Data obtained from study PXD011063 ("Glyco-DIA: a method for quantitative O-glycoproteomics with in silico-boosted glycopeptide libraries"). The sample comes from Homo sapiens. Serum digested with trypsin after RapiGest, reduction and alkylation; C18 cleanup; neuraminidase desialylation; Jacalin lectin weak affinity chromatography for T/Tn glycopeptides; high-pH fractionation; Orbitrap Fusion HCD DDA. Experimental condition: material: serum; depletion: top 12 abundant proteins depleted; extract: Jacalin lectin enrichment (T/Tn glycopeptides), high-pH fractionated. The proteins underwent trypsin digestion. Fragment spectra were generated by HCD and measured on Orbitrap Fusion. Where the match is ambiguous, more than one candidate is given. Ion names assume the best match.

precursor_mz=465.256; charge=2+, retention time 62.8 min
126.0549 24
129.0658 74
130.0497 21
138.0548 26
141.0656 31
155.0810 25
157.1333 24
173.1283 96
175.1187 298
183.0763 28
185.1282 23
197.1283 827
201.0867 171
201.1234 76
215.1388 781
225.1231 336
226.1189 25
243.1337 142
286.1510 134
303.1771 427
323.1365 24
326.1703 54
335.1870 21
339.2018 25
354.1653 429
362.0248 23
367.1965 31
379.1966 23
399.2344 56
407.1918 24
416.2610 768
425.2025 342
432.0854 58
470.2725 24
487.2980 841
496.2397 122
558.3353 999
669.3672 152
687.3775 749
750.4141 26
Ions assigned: 175.1187 y1, 303.1771 y2, 416.2610 y3, 487.2980 y4, 558.3353 y5, 687.3775 y6, 243.1337 b2, 286.1510 y2-NH3, 399.2344 y3-NH3, 470.2725 y4-NH3, 669.3672 y6-H2O, 335.1870 y6-H2O²⁺, 225.1231 b2-H2O, 354.1653 b3-H2O, 425.2025 b4-H2O, 496.2397 b5-H2O, 215.1388 a2, 157.1333 internal AL-CO, 183.0763 internal EA-H2O, 185.1282 internal AL, 201.0867 internal EA
Proposed peptide: ELEAALQR, 99%
Modified residues: none; Bonds covered: 6 of 7; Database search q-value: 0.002; Observed mass: 928.497 Da; Residues the ladder does not order: E1-L2